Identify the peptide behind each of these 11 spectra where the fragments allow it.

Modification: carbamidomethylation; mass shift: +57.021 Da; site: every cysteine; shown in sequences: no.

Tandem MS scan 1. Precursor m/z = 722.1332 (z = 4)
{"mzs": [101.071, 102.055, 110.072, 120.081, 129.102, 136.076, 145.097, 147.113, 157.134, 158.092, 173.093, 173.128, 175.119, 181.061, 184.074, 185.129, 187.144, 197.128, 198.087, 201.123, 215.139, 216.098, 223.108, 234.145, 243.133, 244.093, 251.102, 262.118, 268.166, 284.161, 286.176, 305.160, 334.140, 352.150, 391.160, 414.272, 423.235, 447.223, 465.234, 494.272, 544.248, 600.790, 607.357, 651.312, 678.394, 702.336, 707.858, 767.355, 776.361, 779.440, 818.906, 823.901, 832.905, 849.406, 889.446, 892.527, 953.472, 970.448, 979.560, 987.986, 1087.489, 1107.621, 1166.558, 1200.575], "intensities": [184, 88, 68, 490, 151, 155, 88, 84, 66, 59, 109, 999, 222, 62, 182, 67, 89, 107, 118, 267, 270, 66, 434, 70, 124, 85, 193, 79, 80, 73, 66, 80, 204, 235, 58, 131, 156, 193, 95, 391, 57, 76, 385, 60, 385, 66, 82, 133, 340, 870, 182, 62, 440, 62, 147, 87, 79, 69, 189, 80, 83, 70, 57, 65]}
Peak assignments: 175.12 (y1 +R), 423.24 (y3 +TF), 494.27 (y4 +A), 607.36 (y5 +L), 678.39 (y6 +A), 779.44 (y7 +T), 892.53 (y8 +I), 979.56 (y9 +S), 1107.62 (y10 +Q), 251.10 (b2 +SY), 352.15 (b3 +T), 465.23 (b4 +L), 1166.56 (b11), 776.36 (b15++), 832.91 (b16++ +L), 889.45 (b17++ +L), 953.47 (b18++ +Q), 158.09 (y1-NH3), 305.16 (y2-NH3), 334.14 (b3-H2O), 447.22 (b4-H2O), 767.36 (b15-H2O++), 823.90 (b16-H2O++), 987.99 (b19-H2O++), 223.11 (a2), 145.10 (int. TA-CO), 157.13 (int. AL-CO), 173.09 (int. TA), 173.13 (int. SI-CO), 185.13 (int. AL), 187.14 (int. TL-CO), 197.13 (int. TL-H2O), 198.09 (int. QS-H2O), 201.12 (int. SI), 215.14 (int. TL), 216.10 (int. QS), 268.17 (int. ITA-H2O), 286.18 (int. ITA), 101.07 (Imm-Q), 110.07 (Imm-H), 120.08 (Imm-F), 136.08 (Imm-Y)
Peptide call: SYTLIDAAGHHPSSNLLQSITALATFR picked at isotope +1 (99%)
Calculated monoisotopic mass: 2883.4879 Da
Residues whose order the peaks leave open: S1-Y2, I5-H11, P12-N15, T25-F26

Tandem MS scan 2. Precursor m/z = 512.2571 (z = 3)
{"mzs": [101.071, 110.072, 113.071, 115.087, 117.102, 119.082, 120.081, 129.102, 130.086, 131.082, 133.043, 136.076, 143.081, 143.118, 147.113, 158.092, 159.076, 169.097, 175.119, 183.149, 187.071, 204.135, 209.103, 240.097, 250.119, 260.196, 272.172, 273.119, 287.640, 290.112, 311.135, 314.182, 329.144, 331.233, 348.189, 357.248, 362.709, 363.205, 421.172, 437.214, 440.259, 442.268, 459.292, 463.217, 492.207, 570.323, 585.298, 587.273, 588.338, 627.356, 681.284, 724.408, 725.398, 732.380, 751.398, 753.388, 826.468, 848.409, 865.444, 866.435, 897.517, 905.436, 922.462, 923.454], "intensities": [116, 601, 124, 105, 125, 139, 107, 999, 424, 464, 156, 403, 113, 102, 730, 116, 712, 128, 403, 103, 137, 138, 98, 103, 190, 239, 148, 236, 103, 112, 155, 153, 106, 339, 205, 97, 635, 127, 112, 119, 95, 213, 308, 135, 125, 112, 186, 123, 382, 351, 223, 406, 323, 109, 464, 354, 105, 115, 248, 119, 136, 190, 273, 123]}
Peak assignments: 147.11 (y1 +K), 204.14 (y2 +G), 348.19 (y4 +GS), 463.22 (y5 +D), 681.28 (y7 +SM), 585.30 (b5), 753.39 (b7 +PA), 129.10 (y1-H2O), 130.09 (y1-NH3), 922.46 (b9-NH3), 143.12 (a2), 725.40 (a7)
Peptide call: LGREEPAVSMDGSGK picked at isotope +2 (99%)
Calculated monoisotopic mass: 1531.7301 Da
Residues whose order the peaks leave open: L1-E5, P6-A7, S9-M10, G12-S13

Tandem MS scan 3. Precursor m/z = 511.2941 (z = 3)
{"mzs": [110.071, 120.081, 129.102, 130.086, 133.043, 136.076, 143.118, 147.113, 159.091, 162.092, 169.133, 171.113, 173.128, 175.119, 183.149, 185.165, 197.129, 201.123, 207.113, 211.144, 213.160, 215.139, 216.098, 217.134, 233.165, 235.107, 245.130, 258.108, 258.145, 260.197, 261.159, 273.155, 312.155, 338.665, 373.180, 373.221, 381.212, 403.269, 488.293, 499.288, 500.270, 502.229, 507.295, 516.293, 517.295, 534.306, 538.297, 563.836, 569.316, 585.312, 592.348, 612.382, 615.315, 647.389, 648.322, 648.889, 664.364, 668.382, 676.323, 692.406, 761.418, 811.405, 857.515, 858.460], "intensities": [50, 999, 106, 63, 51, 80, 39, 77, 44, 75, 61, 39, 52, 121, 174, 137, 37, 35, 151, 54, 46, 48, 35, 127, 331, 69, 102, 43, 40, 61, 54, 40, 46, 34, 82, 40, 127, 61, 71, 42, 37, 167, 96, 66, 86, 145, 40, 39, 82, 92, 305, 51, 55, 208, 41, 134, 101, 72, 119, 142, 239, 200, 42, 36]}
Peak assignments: 175.12 (y1 +R), 373.22 (y3 +PT), 507.30 (y9++), 563.84 (y10++ +L), 592.35 (y11++ +G), 648.89 (y12++ +L), 692.41 (y13++ +S), 235.11 (b2 +FS), 569.32 (y5-NH3), 668.38 (y6-NH3), 207.11 (a2), 258.15 (int. SLG), 120.08 (Imm-F)
Peptide call: FSLGLTNIVGRPTR picked at isotope +1 (99%)
Calculated monoisotopic mass: 1529.8678 Da
Residues whose order the peaks leave open: T6-R11, P12-T13

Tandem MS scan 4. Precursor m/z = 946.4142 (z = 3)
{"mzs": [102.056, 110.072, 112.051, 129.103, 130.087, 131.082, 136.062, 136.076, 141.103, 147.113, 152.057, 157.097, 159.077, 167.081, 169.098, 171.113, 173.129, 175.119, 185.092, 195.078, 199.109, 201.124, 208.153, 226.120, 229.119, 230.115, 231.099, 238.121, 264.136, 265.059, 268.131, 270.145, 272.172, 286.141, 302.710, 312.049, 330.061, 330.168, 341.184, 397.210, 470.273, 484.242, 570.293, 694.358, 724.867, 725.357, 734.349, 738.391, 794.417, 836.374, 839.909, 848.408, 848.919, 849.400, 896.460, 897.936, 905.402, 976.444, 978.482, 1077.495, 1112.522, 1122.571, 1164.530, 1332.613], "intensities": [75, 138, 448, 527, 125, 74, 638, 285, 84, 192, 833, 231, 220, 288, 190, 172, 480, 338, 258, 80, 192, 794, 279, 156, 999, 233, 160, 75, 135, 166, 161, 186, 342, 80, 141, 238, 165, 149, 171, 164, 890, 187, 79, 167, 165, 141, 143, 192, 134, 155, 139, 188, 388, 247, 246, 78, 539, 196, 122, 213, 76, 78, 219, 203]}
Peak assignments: 147.11 (y1 +K), 397.21 (y3 +SY), 199.11 (y3++), 484.24 (y4 +S), 734.35 (y6 +SY), 905.40 (y9 +GGG), 976.44 (y10 +A), 1077.50 (y11 +T), 1164.53 (y12 +S), 1332.61 (y14 +PA), 229.12 (b2 +VE), 330.17 (b3 +T), 129.10 (y1-H2O), 130.09 (y1-NH3), 201.12 (a2), 230.12 (int. TAG), 102.06 (Imm-E), 136.08 (Imm-Y)
Peptide call: VETPS[+79.9663]PSISRTST[+79.9663]PASTAGGGSYSSYK picked at isotope +2 (20%) or VETPSPS[+79.9663]ISRTST[+79.9663]PASTAGGGSYSSYK picked at isotope +2 (10%) or VETPS[+79.9663]PSISRTS[+79.9663]TPASTAGGGSYSSYK picked at isotope +2 (10%) or VETPS[+79.9663]PS[+79.9663]ISRTSTPASTAGGGSYSSYK picked at isotope +2 (5%)
The doubt is over which residue is modified.

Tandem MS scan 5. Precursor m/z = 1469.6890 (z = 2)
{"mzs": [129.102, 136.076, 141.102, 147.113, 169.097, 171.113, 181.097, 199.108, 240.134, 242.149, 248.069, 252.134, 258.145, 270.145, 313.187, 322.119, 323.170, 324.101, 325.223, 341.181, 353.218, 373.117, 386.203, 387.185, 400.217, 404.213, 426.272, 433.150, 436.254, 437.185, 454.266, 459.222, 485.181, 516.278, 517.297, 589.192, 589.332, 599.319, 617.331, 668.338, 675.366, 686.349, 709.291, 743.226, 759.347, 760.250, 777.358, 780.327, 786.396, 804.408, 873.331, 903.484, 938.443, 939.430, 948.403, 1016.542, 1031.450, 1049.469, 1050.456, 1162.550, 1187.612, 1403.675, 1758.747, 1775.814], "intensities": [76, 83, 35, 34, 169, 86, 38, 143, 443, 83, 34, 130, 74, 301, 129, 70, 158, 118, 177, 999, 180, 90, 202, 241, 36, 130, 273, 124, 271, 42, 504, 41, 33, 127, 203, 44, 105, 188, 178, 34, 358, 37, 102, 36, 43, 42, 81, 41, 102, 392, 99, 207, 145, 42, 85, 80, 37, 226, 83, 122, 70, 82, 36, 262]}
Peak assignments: 147.11 (y1 +K), 404.21 (y3 +QE), 517.30 (y4 +I), 675.37 (y6 +GT), 804.41 (y7 +E), 903.48 (y8 +V), 1016.54 (y9 +L), 1187.61 (y11 +GN), 1403.68 (y13 +SE), 1775.81 (y16 +PCD), 199.11 (b2 +TP), 270.15 (b3 +A), 341.18 (b4 +A), 454.27 (b5 +I), 617.33 (b6 +Y), 777.36 (b7 +C), 1049.47 (b10 +SGQ), 1162.55 (b11 +I), 129.10 (y1-H2O), 258.15 (y2-H2O), 386.20 (y3-H2O), 387.19 (y3-NH3), 786.40 (y7-H2O), 181.10 (b2-H2O), 252.13 (b3-H2O), 323.17 (b4-H2O), 436.25 (b5-H2O), 599.32 (b6-H2O), 759.35 (b7-H2O), 1031.45 (b10-H2O), 171.11 (a2), 242.15 (a3), 313.19 (a4), 426.27 (a5), 589.33 (a6), 141.10 (int. PA-CO), 169.10 (int. PA), 240.13 (int. PAA), 248.07 (int. CS), 324.10 (int. YC), 353.22 (int. PAAI), 373.12 (int. PCD), 400.22 (int. GTIQ), 433.15 (int. CSGQ), 437.19 (int. IYC), 516.28 (int. PAAIY), 589.19 (int. PCDSE), 136.08 (Imm-Y)
Peptide call: TPAAIYCSGQIPCDSEGNLVEGTIQEK picked at isotope +1 (99%)
Calculated monoisotopic mass: 2936.3532 Da
Residues whose order the peaks leave open: T1-P2, S8-Q10, P12-D14, S15-E16, G17-N18, G22-T23, Q25-E26

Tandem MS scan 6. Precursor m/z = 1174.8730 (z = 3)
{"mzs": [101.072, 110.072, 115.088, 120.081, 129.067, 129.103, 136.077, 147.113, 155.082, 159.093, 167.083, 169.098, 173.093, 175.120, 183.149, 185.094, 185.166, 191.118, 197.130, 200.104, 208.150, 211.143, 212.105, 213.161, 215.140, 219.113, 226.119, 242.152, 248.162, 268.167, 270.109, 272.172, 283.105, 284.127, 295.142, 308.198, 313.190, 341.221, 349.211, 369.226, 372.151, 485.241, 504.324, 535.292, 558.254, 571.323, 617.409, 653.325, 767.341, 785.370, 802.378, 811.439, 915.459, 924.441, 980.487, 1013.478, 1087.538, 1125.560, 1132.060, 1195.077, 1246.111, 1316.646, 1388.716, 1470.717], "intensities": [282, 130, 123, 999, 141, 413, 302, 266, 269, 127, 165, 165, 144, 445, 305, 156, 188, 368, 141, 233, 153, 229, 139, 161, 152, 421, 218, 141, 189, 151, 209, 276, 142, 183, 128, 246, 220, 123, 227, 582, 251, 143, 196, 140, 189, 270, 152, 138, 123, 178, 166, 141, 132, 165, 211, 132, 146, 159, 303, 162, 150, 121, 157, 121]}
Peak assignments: 147.11 (y1 +K), 248.16 (y2 +T), 349.21 (y3 +T), 535.29 (y4 +W), 924.44 (y8), 1132.06 (y21++), 219.11 (b2 +FA), 129.10 (y1-H2O), 1195.08 (y23-H3PO4++), 191.12 (a2), 268.17 (int. GPL), 270.11 (int. DGP), 308.20 (int. PPL), 120.08 (Imm-F), 159.09 (Imm-W)
Peptide call: FATDGPLTMTGS[+79.9663]PSSSSPRPPLFADNSSTWTTK picked at isotope +1 (75%)

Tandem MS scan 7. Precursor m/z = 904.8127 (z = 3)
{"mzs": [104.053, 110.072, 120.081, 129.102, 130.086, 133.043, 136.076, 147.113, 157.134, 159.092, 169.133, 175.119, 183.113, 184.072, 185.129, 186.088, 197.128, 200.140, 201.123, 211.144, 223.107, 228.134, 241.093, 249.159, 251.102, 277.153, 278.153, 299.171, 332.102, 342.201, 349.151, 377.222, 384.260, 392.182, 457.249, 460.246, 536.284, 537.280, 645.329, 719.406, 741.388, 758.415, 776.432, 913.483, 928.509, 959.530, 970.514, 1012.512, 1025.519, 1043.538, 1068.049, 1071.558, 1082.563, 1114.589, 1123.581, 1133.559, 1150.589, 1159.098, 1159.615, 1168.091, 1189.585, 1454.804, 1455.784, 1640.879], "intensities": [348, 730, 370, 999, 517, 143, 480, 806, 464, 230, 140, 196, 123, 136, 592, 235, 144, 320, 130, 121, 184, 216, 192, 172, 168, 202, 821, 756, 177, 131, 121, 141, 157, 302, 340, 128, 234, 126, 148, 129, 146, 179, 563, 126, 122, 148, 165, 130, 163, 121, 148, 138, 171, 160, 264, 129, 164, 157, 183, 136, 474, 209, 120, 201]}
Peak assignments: 147.11 (y1 +K), 278.15 (y2 +M), 377.22 (y3 +V), 719.41 (y7), 776.43 (y8 +G), 913.48 (y9 +H), 457.25 (y9++), 970.51 (y10 +G), 1071.56 (y11 +T), 536.28 (y11++), 1150.59 (y22++), 185.13 (b2 +LA), 299.17 (b3 +N), 959.53 (b8), 1454.80 (b13), 1025.52 (b20++), 129.10 (y1-H2O), 130.09 (y1-NH3), 758.42 (y8-H2O), 1123.58 (b22-H2O++), 1159.10 (b23-H2O++), 157.13 (a2), 186.09 (int. AN), 200.14 (int. NI-CO), 211.14 (int. PI), 228.13 (int. NI), 249.16 (int. YL-CO), 277.15 (int. YL), 392.18 (int. IDY), 104.05 (Imm-M), 110.07 (Imm-H), 136.08 (Imm-Y)
Peptide call: LANIDYLRPIVADADTGHGGLTAVMK picked at isotope +1 (99%)
Calculated monoisotopic mass: 2710.4112 Da
Residues whose order the peaks leave open: L1-A2, D5-R8, P9-D13, A14-D15, L21-A23

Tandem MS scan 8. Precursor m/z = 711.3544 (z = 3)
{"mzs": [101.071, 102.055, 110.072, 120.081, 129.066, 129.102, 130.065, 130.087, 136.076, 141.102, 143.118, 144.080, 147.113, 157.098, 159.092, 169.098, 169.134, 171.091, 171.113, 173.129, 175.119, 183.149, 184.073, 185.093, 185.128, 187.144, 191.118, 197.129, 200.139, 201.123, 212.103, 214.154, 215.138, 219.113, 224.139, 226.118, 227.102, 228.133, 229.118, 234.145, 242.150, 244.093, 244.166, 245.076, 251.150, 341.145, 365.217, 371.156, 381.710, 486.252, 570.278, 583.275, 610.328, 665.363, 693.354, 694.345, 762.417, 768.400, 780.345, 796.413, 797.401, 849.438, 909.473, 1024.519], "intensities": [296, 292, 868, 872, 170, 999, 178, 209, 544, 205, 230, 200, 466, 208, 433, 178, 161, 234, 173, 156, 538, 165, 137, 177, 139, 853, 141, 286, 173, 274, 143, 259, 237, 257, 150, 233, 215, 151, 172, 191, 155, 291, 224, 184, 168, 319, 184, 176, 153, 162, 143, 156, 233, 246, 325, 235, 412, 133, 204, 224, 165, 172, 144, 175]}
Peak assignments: 147.11 (y1 +K), 365.22 (y3 +FA), 665.36 (y7), 762.42 (y8 +P), 381.71 (y8++), 849.44 (y9 +S), 171.11 (b2 +LG), 228.13 (b3 +G), 610.33 (b6 +RPE), 796.41 (b7 +W), 1024.52 (b9 +LD), 129.10 (y1-H2O), 130.09 (y1-NH3), 201.12 (y2-NH3), 143.12 (a2), 200.14 (a3), 102.06 (Imm-E), 120.08 (Imm-F), 159.09 (Imm-W)
Peptide call: LGGRPEWLDEESPASAAFAK picked at isotope +1 (99%)
Calculated monoisotopic mass: 2130.0382 Da
Residues whose order the peaks leave open: L1-G2, R4-E6, L8-D9, A14-A17, F18-A19

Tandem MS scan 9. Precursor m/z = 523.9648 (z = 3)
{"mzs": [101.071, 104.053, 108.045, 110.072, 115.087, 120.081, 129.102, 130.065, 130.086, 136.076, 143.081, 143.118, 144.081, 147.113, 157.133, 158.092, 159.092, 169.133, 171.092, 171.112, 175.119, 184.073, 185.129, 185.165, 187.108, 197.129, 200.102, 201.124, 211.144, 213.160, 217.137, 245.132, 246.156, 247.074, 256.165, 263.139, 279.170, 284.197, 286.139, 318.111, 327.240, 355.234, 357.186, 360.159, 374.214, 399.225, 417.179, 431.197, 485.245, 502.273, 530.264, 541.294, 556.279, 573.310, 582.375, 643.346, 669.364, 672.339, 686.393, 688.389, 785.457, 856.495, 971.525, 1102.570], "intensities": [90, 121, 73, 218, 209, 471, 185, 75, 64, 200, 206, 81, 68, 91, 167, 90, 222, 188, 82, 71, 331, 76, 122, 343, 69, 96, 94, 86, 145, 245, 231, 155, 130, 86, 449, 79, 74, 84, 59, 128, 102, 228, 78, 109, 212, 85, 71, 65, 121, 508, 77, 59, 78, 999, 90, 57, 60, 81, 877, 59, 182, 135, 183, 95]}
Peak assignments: 175.12 (y1 +R), 246.16 (y2 +A), 374.21 (y3 +Q), 502.27 (y4 +Q), 573.31 (y5 +A), 686.39 (y6 +L), 785.46 (y7 +V), 856.50 (y8 +A), 971.53 (y9 +D), 1102.57 (y10 +M), 143.08 (b2 +AA), 256.17 (b3 +L), 355.23 (b4 +V), 158.09 (y1-NH3), 357.19 (y3-NH3), 485.25 (y4-NH3), 556.28 (y5-NH3), 669.36 (y6-NH3), 115.09 (a2), 327.24 (a4), 143.12 (int. AV-CO), 157.13 (int. AL-CO), 171.11 (int. AV), 185.13 (int. AL), 185.17 (int. LV-CO), 200.10 (int. AQ), 213.16 (int. LV), 217.14 (int. IM-CO), 245.13 (int. IM), 247.07 (int. MD), 284.20 (int. ALV), 286.14 (int. DAV), 318.11 (int. MDA), 360.16 (int. IMD), 399.23 (int. DAVL), 417.18 (int. MDAV), 431.20 (int. IMDA), 101.07 (Imm-Q), 104.05 (Imm-M)
Peptide call: AALVIMDAVLAQQAR (99%)
Calculated monoisotopic mass: 1568.8708 Da
Cleavage: one end was not made by the enzyme
Residues whose order the peaks leave open: none

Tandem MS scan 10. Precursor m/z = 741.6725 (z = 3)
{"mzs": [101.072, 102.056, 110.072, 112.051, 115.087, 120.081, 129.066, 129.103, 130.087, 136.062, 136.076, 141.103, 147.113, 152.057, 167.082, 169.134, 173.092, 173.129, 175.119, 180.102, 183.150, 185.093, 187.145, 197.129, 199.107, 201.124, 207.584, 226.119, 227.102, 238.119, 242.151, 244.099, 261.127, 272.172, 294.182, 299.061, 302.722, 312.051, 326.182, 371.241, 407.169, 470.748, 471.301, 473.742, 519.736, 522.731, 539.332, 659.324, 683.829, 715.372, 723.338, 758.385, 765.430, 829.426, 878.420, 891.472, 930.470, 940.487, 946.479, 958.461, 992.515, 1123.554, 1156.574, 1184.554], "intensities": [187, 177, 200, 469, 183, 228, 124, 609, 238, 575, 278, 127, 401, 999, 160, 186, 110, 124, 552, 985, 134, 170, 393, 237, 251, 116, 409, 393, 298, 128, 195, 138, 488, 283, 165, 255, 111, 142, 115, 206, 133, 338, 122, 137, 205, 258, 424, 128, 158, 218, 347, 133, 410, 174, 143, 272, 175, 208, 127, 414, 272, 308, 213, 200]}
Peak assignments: 147.11 (y1 +K), 519.74 (y10++), 659.32 (b5), 758.39 (b6 +V), 829.43 (b7 +A), 958.46 (b8 +E), 1184.55 (b10 +PE), 129.10 (y1-H2O), 130.09 (y1-NH3), 201.12 (y2-NH3), 715.37 (y8-H3PO4), 940.49 (y10-H3PO4), 470.75 (y10-H3PO4++), 683.83 (y14-H3PO4++), 930.47 (a8), 1156.57 (a10), 101.07 (Imm-Q), 102.06 (Imm-E), 120.08 (Imm-F)
Peptide call: FERPEVAEPEPQSAAQAS[+79.9663]AK picked at isotope +1 (45%) or FERPEVAEPEPQS[+79.9663]AAQASAK picked at isotope +1 (45%)
The doubt is over which residue is modified.

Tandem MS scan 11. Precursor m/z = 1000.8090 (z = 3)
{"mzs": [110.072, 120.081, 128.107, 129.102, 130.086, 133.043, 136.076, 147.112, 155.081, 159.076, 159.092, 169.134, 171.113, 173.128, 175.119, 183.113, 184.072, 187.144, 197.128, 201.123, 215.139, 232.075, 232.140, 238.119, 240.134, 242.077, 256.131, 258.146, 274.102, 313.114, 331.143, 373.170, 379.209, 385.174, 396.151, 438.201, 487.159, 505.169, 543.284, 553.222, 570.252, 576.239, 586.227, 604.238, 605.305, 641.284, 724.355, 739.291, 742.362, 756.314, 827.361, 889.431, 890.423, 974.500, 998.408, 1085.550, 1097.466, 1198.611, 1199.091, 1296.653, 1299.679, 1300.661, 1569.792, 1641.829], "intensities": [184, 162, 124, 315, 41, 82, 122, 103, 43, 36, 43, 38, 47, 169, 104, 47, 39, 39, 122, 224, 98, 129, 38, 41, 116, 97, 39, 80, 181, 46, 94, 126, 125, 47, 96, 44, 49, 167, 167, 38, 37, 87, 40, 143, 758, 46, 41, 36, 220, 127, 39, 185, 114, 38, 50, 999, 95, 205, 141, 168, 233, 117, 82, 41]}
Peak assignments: 175.12 (y1 +R), 232.14 (y2 +G), 379.21 (y3 +F), 605.31 (y5 +PE), 742.36 (y6 +H), 889.43 (y7 +F), 1085.55 (y9 +PV), 543.28 (y9++), 1299.68 (y11 +TL), 201.12 (b2 +VT), 258.15 (b3 +G), 373.17 (b4 +D), 604.24 (b6 +CA), 724.36 (y6-H2O), 183.11 (b2-H2O), 240.13 (b3-H2O), 586.23 (b6-H2O), 173.13 (a2), 155.08 (int. PG), 159.08 (int. TG), 169.13 (int. PV-CO), 187.14 (int. TL-CO), 197.13 (int. PV), 215.14 (int. TL), 232.08 (int. CA), 238.12 (int. PGT-H2O), 256.13 (int. PGT), 274.10 (int. TGD), 385.17 (int. PGTE), 570.25 (int. PGTEAN), 110.07 (Imm-H), 120.08 (Imm-F), 133.04 (Imm-C(cam))
Peptide call: VTGDCAPGTEANADAGNVTLPVFHPEFGR picked at isotope +1 (40%) or VTGDCAPGTEANADAGN[+0.9840]VTLPVFHPEFGR (35%) or VTGDCAPGTEAN[+0.9840]ADAGNVTLPVFHPEFGR (15%)
A deamidated peptide is hard to tell from a heavier isotope of the unmodified one.

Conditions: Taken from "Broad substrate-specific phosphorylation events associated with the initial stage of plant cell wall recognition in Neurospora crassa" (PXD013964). The sample derives from Neurospora crassa. Protease for the digest: trypsin. Recorded on Q Exactive.